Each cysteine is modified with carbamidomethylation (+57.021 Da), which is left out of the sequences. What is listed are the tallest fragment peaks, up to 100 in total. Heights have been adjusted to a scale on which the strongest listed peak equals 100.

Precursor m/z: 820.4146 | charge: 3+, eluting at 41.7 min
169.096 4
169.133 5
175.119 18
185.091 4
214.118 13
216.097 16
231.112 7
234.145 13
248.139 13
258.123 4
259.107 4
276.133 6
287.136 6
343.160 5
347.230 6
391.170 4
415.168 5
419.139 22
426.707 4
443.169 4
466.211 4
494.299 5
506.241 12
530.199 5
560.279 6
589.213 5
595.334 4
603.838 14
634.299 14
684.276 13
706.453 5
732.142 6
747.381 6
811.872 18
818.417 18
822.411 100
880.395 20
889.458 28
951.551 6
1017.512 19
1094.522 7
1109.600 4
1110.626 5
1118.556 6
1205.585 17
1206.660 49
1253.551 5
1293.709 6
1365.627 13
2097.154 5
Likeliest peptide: SM[Oxidation]AHSPGPVSQASPGTSSAVLFLSK
Conf.: confident, 99%
Other contenders: none in contention
Mods: oxidation on M2 | Theoretical neutral mass: 2458.2162 Da | Mass error: +2.3 ppm | Backbone bonds with an ion: 13 of 24 | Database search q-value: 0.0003
Peak assignments:
mz,ion
234.145,y2
347.230,y3
494.299,y4
706.453,y6
951.551,y9
1109.600,y11
1206.660,y12
603.838,y12 2+
1293.709,y13
443.169,b4
530.199,b5
684.276,b7
391.170,b8 2+
880.395,b9
1253.551,b13
595.334,y12-NH3 2+
287.136,int SQA
343.160,int SPGT

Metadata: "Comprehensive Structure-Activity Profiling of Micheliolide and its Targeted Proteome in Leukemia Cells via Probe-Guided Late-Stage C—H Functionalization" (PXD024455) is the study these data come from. Sample from Homo sapiens. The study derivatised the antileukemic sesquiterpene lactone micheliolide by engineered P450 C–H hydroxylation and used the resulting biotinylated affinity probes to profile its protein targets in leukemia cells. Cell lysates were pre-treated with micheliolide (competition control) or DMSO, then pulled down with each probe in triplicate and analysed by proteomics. Recorded for this sample: strain: M9-ENL1; material: cell lysate; extract: neutravidin pull-down with biotinylated micheliolide probe. Digestion protease: trypsin. Recorded with HCD fragmentation (instrument: Q Exactive Plus).